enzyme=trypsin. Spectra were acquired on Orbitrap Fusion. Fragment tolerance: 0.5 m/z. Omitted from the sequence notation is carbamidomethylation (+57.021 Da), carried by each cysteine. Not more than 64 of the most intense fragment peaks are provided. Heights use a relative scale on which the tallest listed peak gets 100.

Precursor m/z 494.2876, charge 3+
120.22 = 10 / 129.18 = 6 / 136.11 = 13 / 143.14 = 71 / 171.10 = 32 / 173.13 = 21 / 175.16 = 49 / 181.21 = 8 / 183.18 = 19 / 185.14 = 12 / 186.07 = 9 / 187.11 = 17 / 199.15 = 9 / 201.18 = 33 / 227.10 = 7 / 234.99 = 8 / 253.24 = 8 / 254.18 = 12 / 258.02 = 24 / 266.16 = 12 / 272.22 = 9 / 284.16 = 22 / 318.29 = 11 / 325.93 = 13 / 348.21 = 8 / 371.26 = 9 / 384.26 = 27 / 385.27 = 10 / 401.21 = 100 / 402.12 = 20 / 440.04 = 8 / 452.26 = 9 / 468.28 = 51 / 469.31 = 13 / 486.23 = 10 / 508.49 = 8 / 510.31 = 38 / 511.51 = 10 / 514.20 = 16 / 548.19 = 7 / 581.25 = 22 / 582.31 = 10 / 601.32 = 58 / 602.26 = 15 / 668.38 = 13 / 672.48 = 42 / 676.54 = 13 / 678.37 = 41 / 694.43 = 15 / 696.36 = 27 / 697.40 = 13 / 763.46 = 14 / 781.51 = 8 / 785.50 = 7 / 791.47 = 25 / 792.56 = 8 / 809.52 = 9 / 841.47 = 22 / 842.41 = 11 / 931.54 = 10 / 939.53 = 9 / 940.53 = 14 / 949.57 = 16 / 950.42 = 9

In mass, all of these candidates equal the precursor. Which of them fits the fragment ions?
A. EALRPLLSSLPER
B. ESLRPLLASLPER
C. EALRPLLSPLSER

Pick B, ESLRPLLASLPER. Totals of matched b and y ions: 8 for A, 13 for B and 6 for C.

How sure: 99%
Ions assigned:
175.16  y1
401.21  y3
201.18  y3^2
514.20  y4
601.32  y5
672.48  y6
785.50  y7
676.54  y12^2
486.23  b4
696.36  b6
809.52  b7
468.28  b4-H2O
678.37  b6-H2O
791.47  b7-H2O
949.57  b9-H2O
402.12  y3 M+1
469.31  b4-H2O M+1
602.26  y5 M+1
697.40  b6 M+1
792.56  b7-H2O M+1
950.42  b9-H2O M+1